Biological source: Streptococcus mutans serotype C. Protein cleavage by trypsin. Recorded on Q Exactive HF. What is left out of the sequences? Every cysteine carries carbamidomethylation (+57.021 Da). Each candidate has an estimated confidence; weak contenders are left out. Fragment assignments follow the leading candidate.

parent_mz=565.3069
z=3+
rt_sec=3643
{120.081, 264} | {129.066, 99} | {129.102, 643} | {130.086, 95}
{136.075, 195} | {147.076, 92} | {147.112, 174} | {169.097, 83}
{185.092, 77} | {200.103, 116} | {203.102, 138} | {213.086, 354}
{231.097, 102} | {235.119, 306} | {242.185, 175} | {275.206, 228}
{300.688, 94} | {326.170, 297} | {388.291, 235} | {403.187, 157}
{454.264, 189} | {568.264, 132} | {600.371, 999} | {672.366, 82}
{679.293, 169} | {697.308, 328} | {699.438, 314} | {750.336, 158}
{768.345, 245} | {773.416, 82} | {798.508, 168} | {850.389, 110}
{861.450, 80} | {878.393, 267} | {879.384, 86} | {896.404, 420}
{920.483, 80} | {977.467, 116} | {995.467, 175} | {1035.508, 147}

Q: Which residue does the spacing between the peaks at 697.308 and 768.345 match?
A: Observed 71.037, residue mass 71.037, matched to alanine (A).

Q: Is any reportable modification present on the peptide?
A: None to report.

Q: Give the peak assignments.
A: [(147.112, "y1"), (275.206, "y2"), (388.291, "y3"), (600.371, "y5"), (300.688, "y5 2+"), (699.438, "y6"), (798.508, "y7"), (235.119, "b2"), (568.264, "b4"), (697.308, "b5"), (768.345, "b6"), (896.404, "b7"), (995.467, "b8"), (129.102, "y1-H2O"), (130.086, "y1-NH3"), (403.187, "b3-H2O"), (679.293, "b5-H2O"), (750.336, "b6-H2O"), (878.393, "b7-H2O"), (879.384, "b7-NH3"), (977.467, "b8-H2O"), (185.092, "PD-CO internal"), (200.103, "AQ internal"), (213.086, "PD internal"), (242.185, "LK internal"), (326.170, "PDL internal"), (454.264, "PDLK internal"), (120.081, "imm(F)")]

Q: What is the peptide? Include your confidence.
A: HPWFEAQVVPDLKK
Match confidence: near certain, 99%
Apparently also in the isolation window: SSTGLNVDFTYAYKK, 3+, precursor 565.29. Ions: y5 672.366, y6 773.416, y7 920.483, y8 1035.508